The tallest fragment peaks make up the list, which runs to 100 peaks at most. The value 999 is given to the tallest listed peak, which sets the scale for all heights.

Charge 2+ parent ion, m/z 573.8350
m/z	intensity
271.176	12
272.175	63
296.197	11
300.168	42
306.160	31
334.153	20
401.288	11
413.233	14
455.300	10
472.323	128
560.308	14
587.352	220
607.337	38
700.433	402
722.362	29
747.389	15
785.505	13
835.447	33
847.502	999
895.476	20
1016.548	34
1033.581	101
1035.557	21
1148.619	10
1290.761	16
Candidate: IWFLDALIR
Estimated confidence: confident, 99%
Runners-up: none
Modifications: none
Precursor error: -3.7 ppm
Explained intensity: 90%
Bonds covered: 6 of 8
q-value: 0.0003
Precursor neutral mass: 1145.655 Da
Peptide ends: one end was not made by the enzyme
Peak assignments: 271.176 y2-NH3, 272.175 a2, 300.168 b2, 306.160 internal WF-CO, 334.153 internal WF, 401.288 y3, 455.300 y4-NH3, 472.323 y4, 587.352 y5, 700.433 y6, 847.502 y7, 1016.548 y8-NH3, 1033.581 y8

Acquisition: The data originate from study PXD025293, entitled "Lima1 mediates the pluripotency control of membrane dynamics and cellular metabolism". The analysed material came from Mus musculus. Experimental condition: treatment: proximity-dependent biotinylation of Lima1 interactors; extract: anti-biotin antibody enrichment of biotinylated peptides. Enzyme: trypsin. Instrument used: timsTOF Pro. Charge deconvolution was applied to those fragments whose charge was readable.